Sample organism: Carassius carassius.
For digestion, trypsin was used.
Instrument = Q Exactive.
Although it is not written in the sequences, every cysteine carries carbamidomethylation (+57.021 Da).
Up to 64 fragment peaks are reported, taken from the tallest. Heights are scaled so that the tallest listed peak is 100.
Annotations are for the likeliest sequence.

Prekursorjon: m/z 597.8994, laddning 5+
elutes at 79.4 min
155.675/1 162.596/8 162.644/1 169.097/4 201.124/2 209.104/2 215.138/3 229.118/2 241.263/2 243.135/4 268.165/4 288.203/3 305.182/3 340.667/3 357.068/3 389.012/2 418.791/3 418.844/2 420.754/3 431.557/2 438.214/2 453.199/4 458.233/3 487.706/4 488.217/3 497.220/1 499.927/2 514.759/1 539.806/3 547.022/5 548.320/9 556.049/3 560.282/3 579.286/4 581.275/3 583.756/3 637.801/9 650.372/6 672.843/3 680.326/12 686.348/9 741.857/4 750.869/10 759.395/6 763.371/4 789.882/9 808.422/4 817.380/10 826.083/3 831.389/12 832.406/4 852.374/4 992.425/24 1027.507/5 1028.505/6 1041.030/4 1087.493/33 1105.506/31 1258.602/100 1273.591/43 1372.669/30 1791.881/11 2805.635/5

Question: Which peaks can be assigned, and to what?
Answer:
  305.18 y3 +ASK
  680.33 y6 +PYD
  340.67 y6 2+
  817.38 y7 +H
  581.28 y10 2+ +SKE
  1258.60 y11 +P
  686.35 y12 2+ +I
  750.87 y13 2+ +E
  1041.03 y19 2+
  209.10 b2 +HA
  453.20 b8 2+
  992.43 b9 +S
  1105.51 b10 +I
  1273.59 b12 +PA
  1372.67 b13 +V
  458.23 b13 3+
  741.86 y13-H2O 2+
  487.71 b9-H2O 2+
  1087.49 b10-H2O
  169.10 PA internal
  201.12 SI internal
  215.14 LE-CO internal
  229.12 ID internal
  243.14 LE internal
  268.17 PAV internal
  579.29 PSKEH internal

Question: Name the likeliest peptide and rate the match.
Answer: HAIDAHMESIPAVLEIPSKEHPYDASK 99%

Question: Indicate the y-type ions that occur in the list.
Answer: y3, y6, y7, y10, y11, y12, y13 and y19.

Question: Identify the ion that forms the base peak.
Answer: At m/z 1258.602 the ion is y11, which denotes the last 11 residues (PSKEHPYDASK), charge 1+.

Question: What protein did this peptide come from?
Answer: V-type proton ATPase subunit F (LOC113048109, A0A6P6JZN0, Carassius auratus), residues 76 to 102; the same sequence is also encoded elsewhere (other genes: 1).

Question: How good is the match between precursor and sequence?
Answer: Theoretical m/z 597.9013; mass error -3.2 ppm.